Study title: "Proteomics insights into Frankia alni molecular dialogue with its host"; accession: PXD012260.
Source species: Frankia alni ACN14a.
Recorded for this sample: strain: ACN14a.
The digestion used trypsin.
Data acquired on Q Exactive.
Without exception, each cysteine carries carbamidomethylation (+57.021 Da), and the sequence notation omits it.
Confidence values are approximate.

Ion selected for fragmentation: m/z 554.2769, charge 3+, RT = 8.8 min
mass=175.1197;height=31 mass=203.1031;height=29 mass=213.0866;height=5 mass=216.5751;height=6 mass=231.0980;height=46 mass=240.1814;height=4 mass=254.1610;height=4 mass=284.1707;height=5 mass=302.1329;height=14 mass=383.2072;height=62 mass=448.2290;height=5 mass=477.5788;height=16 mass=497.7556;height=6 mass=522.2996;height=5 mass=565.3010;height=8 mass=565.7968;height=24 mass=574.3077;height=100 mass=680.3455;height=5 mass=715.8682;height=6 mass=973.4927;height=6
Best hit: TEAPDPRPAHEERR - high
Formula: C68H109N25O24
Monoisotopic mass: 1659.8077 Da
Error: +0.7 ppm
Share of listed intensity explained: 75%
Backbone bonds with an ion: 4 of 13
Observed mass: 1659.809 Da
Residues the ladder does not order: T1-E2, P4-D5, P6-R13
Annotated peaks: 175.1197 = y1, 574.3077 = y9²⁺, 680.3455 = y11²⁺, 715.8682 = y12²⁺, 477.5788 = y12³⁺, 231.0980 = b2, 302.1329 = b3, 565.3010 = y9-H2O²⁺, 565.7968 = y9-NH3²⁺, 213.0866 = b2-H2O, 203.1031 = a2, 254.1610 = int. PR